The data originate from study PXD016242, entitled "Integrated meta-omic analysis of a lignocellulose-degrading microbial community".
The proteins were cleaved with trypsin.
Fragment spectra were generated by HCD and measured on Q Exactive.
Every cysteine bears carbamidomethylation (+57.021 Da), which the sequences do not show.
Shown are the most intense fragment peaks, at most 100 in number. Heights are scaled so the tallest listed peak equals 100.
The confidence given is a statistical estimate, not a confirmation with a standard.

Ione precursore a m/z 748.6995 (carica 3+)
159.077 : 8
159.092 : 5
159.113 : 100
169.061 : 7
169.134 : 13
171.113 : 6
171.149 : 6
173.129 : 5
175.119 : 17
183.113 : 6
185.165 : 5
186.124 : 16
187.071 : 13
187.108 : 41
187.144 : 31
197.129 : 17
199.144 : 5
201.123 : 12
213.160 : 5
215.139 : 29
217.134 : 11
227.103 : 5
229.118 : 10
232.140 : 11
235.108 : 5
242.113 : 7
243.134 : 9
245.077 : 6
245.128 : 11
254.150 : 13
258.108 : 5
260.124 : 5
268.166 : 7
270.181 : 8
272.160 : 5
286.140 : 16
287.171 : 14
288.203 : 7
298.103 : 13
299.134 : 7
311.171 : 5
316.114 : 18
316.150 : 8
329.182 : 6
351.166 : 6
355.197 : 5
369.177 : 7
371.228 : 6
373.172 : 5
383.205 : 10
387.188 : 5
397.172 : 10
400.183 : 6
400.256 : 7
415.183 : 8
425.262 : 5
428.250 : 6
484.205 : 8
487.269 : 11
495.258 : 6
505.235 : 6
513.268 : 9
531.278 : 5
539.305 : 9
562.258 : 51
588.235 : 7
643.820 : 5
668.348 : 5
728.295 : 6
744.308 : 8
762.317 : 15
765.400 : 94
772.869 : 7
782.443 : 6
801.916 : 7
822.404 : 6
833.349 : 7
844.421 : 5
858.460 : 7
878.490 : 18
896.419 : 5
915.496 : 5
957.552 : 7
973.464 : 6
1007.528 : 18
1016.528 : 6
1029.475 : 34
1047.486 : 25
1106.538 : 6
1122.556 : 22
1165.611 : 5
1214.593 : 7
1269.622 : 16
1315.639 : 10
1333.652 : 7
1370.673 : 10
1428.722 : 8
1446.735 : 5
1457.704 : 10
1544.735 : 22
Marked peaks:
175.119: y1
288.203: y2
425.262: y3
539.305: y4
668.348: y5
765.400: y6
383.205: y6^2
878.490: y7
1007.528: y8
1122.556: y9
1269.622: y10
1370.673: y11
1457.704: y12
1544.735: y13
772.869: y13^2
822.404: y14^2
187.108: b2
316.150: b3
373.172: b4
495.258: y8-H2O^2
484.205: b5-H2O
159.113: a2
159.077: internal EG-CO
169.061: internal EG-H2O
171.149: internal VV-CO
187.071: internal EG
199.144: internal VV
201.123: internal VE-CO
215.139: internal EL-CO
227.103: internal PE
229.118: internal VE
243.134: internal EL
245.077: internal DE
286.140: internal VEG
298.103: internal EGE-H2O
316.114: internal EGE
415.183: internal VEGE
Peptide call: SVEGEVVSSTFDELPENHLR (confidence 99%)
Precursor error: +2.7 ppm | Explained intensity: 51% | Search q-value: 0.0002 | Source protein: Transcription termination factor Rho (rho, F4LTZ4) | Residues: 216-235 | Observed mass: 2243.077 Da